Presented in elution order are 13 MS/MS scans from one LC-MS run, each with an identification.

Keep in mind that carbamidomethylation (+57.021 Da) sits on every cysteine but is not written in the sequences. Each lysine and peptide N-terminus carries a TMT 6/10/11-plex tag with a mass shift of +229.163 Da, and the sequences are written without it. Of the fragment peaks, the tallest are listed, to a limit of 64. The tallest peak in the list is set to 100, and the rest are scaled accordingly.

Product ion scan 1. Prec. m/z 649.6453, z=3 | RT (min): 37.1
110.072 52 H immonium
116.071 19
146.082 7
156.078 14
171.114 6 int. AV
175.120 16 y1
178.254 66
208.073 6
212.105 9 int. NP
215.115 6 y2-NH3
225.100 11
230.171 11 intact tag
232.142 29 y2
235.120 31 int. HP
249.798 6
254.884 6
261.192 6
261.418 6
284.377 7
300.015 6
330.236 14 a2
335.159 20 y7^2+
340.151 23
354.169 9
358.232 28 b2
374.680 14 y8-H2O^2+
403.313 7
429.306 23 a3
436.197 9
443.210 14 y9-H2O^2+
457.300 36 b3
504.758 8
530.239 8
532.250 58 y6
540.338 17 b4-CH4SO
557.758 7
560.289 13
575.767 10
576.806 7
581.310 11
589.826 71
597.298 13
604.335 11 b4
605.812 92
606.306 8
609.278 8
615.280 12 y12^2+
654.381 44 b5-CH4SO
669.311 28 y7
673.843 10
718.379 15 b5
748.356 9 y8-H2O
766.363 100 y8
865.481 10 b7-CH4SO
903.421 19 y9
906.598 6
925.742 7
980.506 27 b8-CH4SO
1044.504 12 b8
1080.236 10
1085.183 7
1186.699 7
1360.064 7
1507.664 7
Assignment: GAVM[Oxidation]NPNDHPHGGGEGR
How sure: secure, 99%

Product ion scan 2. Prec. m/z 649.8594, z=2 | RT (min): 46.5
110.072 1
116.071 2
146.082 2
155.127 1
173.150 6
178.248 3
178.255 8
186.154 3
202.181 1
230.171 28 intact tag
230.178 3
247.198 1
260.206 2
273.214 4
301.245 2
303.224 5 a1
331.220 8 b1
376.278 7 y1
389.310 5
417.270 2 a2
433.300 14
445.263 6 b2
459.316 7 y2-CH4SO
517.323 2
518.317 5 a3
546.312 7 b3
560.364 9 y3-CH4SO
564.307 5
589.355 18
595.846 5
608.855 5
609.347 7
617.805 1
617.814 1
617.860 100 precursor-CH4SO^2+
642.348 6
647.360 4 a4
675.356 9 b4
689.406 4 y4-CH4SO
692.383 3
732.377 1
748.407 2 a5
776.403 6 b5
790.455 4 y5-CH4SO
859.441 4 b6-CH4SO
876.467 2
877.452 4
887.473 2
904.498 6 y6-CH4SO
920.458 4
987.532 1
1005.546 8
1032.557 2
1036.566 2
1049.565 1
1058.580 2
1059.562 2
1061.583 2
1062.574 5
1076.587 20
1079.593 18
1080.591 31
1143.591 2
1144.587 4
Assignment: TNTETM[Oxidation]K
How sure: probable, 90%

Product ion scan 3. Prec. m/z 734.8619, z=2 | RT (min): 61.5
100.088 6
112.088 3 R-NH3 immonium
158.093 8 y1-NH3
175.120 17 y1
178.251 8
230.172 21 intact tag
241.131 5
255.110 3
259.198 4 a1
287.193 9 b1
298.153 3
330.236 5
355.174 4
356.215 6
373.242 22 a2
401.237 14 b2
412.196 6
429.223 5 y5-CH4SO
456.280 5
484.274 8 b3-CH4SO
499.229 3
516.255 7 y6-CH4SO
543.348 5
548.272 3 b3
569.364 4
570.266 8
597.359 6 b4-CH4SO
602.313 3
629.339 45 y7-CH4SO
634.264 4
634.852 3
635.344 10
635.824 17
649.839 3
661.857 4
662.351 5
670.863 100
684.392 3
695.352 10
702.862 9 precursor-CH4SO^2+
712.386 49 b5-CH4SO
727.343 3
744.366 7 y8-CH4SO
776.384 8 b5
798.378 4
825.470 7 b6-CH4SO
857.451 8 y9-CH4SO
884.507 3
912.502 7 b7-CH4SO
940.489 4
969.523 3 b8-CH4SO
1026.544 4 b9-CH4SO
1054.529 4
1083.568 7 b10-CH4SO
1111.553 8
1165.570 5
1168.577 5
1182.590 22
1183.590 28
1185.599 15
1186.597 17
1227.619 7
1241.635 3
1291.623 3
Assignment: GNM[Oxidation]LDLSGGGM[Oxidation]R
How sure: probable, 90%

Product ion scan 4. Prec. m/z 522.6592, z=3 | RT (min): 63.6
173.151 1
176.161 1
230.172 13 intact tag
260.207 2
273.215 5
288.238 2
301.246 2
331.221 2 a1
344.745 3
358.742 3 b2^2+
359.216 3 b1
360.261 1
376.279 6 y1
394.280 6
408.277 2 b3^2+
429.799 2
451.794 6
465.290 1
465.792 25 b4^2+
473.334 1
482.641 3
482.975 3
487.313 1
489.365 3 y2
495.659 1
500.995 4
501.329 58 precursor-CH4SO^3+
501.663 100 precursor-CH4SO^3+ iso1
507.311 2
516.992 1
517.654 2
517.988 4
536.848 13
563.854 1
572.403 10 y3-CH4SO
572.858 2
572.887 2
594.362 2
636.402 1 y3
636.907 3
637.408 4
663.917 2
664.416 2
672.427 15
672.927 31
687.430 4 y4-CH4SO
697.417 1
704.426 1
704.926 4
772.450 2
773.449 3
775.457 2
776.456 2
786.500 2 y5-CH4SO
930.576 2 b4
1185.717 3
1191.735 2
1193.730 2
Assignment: EKVDM[Oxidation]IK
How sure: probable, 90%

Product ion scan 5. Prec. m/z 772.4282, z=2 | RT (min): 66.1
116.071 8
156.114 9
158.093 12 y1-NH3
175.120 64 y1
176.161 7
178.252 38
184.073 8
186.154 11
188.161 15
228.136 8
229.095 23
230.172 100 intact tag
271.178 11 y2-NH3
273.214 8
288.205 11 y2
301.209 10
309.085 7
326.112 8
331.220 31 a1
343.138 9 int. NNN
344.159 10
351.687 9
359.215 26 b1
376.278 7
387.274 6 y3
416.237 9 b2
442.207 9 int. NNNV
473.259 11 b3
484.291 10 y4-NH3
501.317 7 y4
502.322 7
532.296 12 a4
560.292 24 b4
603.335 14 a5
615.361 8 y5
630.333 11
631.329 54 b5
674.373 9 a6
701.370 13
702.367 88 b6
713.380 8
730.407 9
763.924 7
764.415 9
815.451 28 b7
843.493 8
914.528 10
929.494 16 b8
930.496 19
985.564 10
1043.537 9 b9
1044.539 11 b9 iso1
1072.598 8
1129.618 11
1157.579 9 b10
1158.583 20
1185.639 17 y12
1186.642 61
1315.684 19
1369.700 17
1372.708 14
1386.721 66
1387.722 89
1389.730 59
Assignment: EGGSAAINNNVLR
How sure: secure, 99%

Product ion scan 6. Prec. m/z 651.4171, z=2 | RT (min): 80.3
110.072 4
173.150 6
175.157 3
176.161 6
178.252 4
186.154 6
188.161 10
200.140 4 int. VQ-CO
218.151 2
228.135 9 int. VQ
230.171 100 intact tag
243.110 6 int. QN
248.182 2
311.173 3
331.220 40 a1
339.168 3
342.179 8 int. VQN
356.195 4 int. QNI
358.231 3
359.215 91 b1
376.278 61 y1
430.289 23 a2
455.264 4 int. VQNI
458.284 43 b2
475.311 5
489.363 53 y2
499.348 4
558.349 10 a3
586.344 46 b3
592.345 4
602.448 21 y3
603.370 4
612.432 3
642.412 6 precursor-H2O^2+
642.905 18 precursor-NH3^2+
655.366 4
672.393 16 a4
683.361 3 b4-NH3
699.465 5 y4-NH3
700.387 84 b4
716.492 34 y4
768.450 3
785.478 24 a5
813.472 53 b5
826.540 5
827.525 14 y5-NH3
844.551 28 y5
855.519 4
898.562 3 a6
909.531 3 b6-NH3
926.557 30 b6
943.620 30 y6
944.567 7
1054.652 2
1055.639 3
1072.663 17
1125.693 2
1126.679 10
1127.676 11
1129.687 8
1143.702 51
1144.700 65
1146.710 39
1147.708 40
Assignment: EVQNILK
How sure: secure, 99%

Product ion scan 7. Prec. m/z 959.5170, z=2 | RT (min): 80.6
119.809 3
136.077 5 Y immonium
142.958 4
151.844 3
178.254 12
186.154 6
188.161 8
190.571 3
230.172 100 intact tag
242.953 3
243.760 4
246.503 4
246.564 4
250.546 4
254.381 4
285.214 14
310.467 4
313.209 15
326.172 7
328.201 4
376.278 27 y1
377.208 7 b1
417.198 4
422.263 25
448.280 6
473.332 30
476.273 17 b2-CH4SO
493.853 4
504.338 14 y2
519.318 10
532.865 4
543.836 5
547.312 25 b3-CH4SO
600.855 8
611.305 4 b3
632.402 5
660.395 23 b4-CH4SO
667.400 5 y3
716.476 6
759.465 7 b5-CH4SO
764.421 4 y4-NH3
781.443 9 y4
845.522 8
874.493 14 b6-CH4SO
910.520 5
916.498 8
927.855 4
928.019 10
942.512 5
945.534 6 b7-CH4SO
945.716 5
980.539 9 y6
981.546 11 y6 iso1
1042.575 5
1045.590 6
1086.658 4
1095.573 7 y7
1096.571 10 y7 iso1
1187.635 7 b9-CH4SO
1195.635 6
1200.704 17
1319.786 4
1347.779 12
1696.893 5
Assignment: M[Oxidation]YALVDAQNYQK
How sure: probable, 90%

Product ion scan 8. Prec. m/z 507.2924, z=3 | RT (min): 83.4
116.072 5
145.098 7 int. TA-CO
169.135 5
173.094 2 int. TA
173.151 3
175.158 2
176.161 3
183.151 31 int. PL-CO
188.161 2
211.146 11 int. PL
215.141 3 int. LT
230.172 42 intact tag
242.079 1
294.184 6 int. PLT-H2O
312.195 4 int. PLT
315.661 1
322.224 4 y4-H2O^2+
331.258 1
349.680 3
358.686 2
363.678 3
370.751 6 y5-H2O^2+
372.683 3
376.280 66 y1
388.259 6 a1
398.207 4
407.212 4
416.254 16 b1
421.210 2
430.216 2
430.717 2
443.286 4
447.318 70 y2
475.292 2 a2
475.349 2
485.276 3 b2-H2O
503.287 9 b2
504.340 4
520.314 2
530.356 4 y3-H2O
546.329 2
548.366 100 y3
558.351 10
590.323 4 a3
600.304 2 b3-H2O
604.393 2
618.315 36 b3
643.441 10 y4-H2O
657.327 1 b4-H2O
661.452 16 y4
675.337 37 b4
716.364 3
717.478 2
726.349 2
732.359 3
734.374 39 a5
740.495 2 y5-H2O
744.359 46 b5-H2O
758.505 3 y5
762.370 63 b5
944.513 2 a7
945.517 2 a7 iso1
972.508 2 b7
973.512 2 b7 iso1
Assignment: WSDGSPLTAK
How sure: secure, 99%

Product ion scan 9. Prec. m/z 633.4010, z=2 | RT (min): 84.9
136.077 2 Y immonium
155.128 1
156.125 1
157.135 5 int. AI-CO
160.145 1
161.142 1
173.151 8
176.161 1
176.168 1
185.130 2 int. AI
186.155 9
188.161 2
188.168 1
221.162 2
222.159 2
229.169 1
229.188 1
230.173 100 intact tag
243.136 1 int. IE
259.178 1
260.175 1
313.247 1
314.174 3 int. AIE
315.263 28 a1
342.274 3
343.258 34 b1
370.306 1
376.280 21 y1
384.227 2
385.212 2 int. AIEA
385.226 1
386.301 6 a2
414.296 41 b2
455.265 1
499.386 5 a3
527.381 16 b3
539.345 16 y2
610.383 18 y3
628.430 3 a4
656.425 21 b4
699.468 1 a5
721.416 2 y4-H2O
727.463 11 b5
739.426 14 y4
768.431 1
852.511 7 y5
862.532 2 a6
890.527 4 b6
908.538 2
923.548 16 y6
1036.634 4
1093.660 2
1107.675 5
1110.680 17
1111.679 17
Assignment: IAIEAYK
How sure: secure, 99%

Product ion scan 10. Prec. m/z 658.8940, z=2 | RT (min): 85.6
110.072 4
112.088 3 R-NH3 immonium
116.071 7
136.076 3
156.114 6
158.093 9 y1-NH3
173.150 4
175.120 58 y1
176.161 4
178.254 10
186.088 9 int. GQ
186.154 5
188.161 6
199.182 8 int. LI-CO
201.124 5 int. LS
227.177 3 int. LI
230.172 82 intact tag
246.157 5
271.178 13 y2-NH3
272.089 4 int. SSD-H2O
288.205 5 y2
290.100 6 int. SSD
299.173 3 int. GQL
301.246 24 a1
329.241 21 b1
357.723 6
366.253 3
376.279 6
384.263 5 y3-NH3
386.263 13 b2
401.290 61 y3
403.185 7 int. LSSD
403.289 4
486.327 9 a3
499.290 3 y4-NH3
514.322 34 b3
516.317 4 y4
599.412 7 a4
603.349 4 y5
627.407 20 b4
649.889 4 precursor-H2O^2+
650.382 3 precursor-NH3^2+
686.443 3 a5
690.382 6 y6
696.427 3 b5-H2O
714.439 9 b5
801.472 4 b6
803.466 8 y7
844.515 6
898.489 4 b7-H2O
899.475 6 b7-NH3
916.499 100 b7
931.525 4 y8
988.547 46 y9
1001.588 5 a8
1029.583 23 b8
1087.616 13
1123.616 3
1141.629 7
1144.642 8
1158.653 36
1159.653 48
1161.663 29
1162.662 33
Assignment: VGQLSSDLIR
How sure: secure, 99%

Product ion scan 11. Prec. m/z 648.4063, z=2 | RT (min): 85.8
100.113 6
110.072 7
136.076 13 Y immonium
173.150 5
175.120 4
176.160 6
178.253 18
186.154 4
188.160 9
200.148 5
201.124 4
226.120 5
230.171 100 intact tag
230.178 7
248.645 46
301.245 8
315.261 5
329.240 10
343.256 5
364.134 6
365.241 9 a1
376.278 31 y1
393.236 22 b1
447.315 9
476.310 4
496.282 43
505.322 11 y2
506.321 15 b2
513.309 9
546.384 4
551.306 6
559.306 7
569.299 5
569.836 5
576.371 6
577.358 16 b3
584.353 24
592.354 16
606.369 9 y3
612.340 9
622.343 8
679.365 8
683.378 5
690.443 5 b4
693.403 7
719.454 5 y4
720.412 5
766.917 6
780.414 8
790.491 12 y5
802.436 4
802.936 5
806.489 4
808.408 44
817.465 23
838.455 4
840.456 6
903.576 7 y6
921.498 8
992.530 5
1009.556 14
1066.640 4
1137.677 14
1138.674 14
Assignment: YLALTEK
How sure: secure, 99%

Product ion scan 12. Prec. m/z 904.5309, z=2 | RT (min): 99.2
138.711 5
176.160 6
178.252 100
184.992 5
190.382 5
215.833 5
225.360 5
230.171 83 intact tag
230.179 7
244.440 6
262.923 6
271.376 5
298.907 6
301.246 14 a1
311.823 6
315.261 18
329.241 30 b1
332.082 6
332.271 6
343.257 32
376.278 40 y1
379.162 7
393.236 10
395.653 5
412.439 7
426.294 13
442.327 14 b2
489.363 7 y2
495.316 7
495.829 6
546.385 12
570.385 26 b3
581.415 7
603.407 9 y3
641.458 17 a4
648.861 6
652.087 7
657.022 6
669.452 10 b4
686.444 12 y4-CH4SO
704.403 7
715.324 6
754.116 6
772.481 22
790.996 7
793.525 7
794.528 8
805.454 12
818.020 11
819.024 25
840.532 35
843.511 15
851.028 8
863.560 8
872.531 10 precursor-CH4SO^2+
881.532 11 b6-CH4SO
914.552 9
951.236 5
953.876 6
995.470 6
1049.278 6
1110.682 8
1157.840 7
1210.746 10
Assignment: VLQVM[Oxidation]ELM[Oxidation]NLK
How sure: secure, 99%

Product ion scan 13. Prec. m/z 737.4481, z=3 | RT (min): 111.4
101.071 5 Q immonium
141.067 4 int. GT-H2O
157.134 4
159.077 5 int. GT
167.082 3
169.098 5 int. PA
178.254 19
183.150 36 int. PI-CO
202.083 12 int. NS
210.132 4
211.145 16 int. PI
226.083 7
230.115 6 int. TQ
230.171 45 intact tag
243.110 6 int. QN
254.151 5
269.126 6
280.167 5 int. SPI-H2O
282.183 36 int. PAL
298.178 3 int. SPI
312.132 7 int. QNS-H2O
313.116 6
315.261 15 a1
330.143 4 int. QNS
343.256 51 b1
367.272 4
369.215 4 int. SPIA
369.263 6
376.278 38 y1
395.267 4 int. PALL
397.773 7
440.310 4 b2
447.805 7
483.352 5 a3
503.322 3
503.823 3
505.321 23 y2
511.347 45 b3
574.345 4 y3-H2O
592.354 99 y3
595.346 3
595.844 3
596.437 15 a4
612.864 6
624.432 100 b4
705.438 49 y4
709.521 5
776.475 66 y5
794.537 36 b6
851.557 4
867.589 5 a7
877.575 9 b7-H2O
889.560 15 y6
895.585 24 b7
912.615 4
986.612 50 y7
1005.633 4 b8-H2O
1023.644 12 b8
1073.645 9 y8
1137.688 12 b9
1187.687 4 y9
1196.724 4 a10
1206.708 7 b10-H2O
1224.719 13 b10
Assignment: LPALLGTQNSPIAISEK
How sure: secure, 99%

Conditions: organism=Desulfitobacterium hafniense DCB-2. The sample: strain: DCB-2; material: cells; extract: OFF-Gel peptide fraction; fraction: 07. The protease used was trypsin. Instrument: Orbitrap Fusion Lumos (fragmentation by HCD).